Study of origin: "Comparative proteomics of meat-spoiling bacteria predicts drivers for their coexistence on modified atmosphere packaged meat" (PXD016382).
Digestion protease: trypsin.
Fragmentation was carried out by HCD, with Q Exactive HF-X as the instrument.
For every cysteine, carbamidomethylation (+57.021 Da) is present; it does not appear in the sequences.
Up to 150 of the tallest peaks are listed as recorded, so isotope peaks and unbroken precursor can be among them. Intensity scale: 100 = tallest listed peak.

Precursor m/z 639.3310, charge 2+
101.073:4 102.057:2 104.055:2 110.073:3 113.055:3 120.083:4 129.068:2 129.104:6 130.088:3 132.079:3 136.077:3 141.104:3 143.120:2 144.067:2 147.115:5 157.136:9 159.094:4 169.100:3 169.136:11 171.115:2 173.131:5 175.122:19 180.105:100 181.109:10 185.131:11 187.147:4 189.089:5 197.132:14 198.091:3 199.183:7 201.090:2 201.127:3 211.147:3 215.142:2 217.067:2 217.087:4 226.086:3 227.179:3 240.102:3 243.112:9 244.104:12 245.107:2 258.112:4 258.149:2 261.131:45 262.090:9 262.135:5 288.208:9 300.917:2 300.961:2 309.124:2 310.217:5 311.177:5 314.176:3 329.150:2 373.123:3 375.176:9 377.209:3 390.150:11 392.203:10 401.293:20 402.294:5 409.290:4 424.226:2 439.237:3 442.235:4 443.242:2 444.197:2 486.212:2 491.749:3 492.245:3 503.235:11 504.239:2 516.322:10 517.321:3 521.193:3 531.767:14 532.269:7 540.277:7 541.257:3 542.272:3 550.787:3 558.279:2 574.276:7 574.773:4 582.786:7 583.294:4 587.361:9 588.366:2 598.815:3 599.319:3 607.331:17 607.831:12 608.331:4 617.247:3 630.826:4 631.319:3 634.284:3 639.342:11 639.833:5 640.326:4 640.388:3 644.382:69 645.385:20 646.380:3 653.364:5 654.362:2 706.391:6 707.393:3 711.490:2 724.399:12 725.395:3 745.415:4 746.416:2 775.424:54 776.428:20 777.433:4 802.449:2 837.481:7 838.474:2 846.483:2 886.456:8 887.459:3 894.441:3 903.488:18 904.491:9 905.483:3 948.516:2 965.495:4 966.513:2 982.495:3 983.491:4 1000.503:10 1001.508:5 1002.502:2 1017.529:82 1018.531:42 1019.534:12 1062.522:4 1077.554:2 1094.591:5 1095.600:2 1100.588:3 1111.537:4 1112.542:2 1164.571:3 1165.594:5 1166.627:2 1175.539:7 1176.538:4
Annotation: 175.122 [y1 +R] | 288.208 [y2 +L] | 401.293 [y3 +I] | 516.322 [y4 +D] | 587.361 [y5 +A] | 644.382 [y6 +G] | 775.424 [y7 +M] | 903.488 [y8 +Q] | 1017.529 [y9 +N] | 1164.571 [y10 +M(ox)] | 582.786 [y10++] | 261.131 [b2 +IM(ox)] | 375.176 [b3 +N] | 503.235 [b4 +Q] | 634.284 [b5 +M] | 886.456 [y8-NH3] | 1000.503 [y9-NH3] | 550.787 [y10-CH4SO++] | 574.276 [y10-NH3++] | 197.132 [b2-CH4SO] | 311.177 [b3-CH4SO] | 439.237 [b4-CH4SO] | 486.212 [b4-NH3] | 617.247 [b5-NH3] | 607.331 [precursor-CH4SO++] | 129.068 [internal GA] | 199.183 [internal IL-CO] | 227.179 [internal IL] | 243.112 [internal NQ] | 262.090 [internal M(ox)N] | 390.150 [internal M(ox)NQ] | 521.193 [internal M(ox)NQM] | 101.073 [Imm-Q] | 104.055 [Imm-M] | 262.135 [b2 iso1] | 402.294 [y3 iso1] | 504.239 [b4 iso1] | 517.321 [y4 iso1] | 574.773 [y10-NH3++ iso1] | 588.366 [y5 iso1] | 607.831 [precursor-CH4SO++ iso1] | 608.331 [precursor-CH4SO++ iso2] | 645.385 [y6 iso1] | 776.428 [y7 iso1] | 777.433 [y7 iso2] | 887.459 [y8-NH3 iso1] | 904.491 [y8 iso1] | 1001.508 [y9-NH3 iso1] | 1018.531 [y9 iso1] | 1019.534 [y9 iso2]
Plausible peptides:
* IM(ox)NQMGADILR - 99%
PTMs: oxidation on M2; Theoretical neutral mass: 1276.6268 Da; Mass error: +16.2 ppm; Intensity explained: 57%; Organism: Brochothrix thermosphacta; Precursor neutral mass: 1276.647 Da; Order taken from the database: none